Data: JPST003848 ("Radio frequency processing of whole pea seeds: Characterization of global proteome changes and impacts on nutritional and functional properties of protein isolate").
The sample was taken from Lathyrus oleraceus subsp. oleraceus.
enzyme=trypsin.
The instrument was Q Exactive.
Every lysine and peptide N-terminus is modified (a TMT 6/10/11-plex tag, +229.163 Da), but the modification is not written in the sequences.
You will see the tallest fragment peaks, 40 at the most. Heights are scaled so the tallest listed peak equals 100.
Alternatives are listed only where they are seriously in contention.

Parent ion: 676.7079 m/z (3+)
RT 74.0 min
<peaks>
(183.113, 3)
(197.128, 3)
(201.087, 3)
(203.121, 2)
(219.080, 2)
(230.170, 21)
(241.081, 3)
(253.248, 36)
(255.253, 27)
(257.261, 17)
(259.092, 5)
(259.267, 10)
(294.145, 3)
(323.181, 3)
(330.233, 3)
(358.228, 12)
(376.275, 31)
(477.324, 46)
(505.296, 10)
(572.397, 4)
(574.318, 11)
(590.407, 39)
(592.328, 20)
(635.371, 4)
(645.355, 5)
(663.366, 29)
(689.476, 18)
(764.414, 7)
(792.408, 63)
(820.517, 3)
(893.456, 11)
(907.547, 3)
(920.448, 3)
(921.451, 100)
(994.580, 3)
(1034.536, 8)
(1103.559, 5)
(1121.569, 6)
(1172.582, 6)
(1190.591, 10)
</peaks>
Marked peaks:
* 376.275 = y(1) +K
* 477.324 = y(2) +T
* 590.407 = y(3) +L
* 689.476 = y(4) +V
* 820.517 = y(5) +M
* 907.547 = y(6) +S
* 994.580 = y(7) +S
* 358.228 = b(1) +Q
* 505.296 = b(2) +F
* 592.328 = b(3) +S
* 663.366 = b(4) +A
* 792.408 = b(5) +E
* 921.451 = b(6) +E
* 1034.536 = b(7) +I
* 1121.569 = b(8) +S
* 572.397 = y(3)-H2O
* 574.318 = b(3)-H2O
* 645.355 = b(4)-H2O
* 1103.559 = b(8)-H2O
* 1190.591 = b(9)-H2O
* 330.233 = a(1)
* 635.371 = a(4)
* 764.414 = a(5)
* 893.456 = a(6)
* 201.087 = AE internal
* 219.080 = SM internal
* 241.081 = EE-H2O internal
* 259.092 = EE internal
* 230.170 = tag ion
Leading candidate: QFSAEEISSMVLTK
Chance of being right: 99%
PTMs: only the fixed ones
Molecular formula: C84[13C]8H152N18[15N]2O28S
Calculated monoisotopic mass: 2027.1015 Da
Matched intensity: 81%
Bonds covered: 13 of 13
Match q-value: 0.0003
Precursor neutral mass: 2027.102 Da